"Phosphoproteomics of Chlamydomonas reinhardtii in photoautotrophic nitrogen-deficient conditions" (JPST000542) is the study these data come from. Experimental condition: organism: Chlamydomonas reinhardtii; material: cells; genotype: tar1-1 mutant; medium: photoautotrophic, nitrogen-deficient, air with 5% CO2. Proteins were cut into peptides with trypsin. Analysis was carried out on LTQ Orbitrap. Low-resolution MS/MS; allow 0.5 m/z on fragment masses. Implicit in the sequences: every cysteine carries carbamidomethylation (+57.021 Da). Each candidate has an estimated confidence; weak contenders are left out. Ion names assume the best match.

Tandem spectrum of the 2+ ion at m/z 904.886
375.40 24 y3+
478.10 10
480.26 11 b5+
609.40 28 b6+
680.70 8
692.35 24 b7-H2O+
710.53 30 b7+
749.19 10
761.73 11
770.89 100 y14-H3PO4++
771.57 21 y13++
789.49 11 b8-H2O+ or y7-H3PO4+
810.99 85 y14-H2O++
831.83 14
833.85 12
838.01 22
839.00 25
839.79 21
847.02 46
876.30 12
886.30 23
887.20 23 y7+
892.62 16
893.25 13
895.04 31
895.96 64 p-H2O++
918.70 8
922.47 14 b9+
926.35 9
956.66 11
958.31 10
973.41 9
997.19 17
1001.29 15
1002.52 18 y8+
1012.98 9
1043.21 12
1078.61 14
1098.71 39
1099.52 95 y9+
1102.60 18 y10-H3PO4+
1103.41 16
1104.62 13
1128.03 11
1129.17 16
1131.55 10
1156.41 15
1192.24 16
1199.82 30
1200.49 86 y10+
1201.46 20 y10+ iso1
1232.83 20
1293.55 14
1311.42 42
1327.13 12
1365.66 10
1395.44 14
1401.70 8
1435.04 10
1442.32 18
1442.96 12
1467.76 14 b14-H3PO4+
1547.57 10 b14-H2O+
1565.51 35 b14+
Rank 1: GIPVIETPDS[Phospho]DDDMPK (prob. 0.99)
Modified residues: phosphorylation on S10; Theoretical neutral mass: 1807.7587 Da; Explained intensity: 51%; Bonds covered: 8 of 15; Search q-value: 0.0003; Precursor neutral mass: 1807.757 Da